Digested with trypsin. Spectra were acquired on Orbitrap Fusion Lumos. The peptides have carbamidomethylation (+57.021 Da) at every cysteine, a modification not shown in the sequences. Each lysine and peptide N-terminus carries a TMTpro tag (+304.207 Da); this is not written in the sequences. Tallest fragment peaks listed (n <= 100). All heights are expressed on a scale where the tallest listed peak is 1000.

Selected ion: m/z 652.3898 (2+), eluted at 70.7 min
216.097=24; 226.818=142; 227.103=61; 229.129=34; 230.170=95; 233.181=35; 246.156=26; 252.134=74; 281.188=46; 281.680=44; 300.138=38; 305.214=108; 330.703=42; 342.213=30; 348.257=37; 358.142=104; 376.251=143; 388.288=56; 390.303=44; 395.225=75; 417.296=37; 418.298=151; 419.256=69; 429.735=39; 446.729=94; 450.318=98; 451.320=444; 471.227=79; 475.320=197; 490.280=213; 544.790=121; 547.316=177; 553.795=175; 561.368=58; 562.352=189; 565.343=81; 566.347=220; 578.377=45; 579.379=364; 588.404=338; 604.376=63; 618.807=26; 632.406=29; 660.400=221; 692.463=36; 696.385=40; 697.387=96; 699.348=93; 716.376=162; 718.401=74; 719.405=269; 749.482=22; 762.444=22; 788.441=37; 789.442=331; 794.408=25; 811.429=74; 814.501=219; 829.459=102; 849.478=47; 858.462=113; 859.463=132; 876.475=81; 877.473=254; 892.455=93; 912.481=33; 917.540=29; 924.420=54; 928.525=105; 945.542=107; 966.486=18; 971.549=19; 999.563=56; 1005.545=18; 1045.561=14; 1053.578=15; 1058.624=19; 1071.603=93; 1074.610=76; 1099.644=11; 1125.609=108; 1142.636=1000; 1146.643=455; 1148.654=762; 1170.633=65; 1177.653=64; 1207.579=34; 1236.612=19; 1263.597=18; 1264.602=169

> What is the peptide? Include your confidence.
* AVLPEMIAR | 99%

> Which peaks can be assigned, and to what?
588.404 is b3+; 814.501 is b5+; 490.280 is y4+; 475.320 is b2+; 716.376 is y6+; 376.251 is b1+; 305.214 is cleaved tag; 945.542 is b6+; 928.525 is y8+; 829.459 is y7+; 699.348 is y6-NH3+; 348.257 is a1+; 229.129 is y2-NH3+; 342.213 is y3-NH3+; 917.540 is a6+; 246.156 is y2+; 1058.624 is b7+
Looks chimeric with: IWDASPATNMDK [z=3] - 451.320 is y1+; 566.347 is y2+; 604.376 is b2+; 697.387 is y3+; 719.405 is b3+; 811.429 is y4+; 877.473 is b5+; 912.481 is y5+; 1045.561 is b7+